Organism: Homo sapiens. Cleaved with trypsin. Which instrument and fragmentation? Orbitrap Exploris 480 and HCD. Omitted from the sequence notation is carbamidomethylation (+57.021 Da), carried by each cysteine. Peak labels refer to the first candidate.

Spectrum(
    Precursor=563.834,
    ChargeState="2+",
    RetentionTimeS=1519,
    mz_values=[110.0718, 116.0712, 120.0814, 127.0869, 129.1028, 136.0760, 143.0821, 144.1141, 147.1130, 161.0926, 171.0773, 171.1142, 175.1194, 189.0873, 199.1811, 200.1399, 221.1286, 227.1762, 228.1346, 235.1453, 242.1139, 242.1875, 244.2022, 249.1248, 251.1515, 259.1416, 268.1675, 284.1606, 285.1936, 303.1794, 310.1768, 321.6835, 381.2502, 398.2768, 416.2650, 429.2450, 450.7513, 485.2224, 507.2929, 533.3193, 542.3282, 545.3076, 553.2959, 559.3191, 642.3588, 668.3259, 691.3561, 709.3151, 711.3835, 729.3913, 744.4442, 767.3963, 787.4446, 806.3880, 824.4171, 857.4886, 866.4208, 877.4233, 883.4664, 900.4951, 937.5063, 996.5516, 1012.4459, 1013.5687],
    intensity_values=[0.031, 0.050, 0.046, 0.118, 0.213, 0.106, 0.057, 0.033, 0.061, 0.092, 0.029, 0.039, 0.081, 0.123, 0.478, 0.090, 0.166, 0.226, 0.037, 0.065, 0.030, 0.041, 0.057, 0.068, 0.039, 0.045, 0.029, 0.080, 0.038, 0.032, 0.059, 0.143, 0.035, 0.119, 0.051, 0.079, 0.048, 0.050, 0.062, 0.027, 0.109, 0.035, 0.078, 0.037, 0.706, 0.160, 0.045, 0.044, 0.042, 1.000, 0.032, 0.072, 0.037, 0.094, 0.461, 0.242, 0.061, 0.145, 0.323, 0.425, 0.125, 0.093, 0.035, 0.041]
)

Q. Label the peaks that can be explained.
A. {"175.1194": "y1", "199.1811": "a2", "227.1762": "b2", "259.1416": "internal K[+43.0058]S", "285.1936": "internal LK[+43.0058]", "303.1794": "y2", "321.6835": "y5^2", "381.2502": "b3-NH3", "398.2768": "b3", "416.2650": "y3", "450.7513": "y7^2", "507.2929": "y8^2", "545.3076": "y4", "642.3588": "y5", "711.3835": "y6-H2O", "729.3913": "y6", "883.4664": "y7-NH3", "900.4951": "y7", "996.5516": "y8-NH3", "1013.5687": "y8"}

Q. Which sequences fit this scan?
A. ILK[+43.0058]SPEIQR
Reliability: 0.90

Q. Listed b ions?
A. b2 and b3.

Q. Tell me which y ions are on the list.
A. y1, y2, y3, y4, y5, y6, y7 and y8.

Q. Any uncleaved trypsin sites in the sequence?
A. The peptide contains none.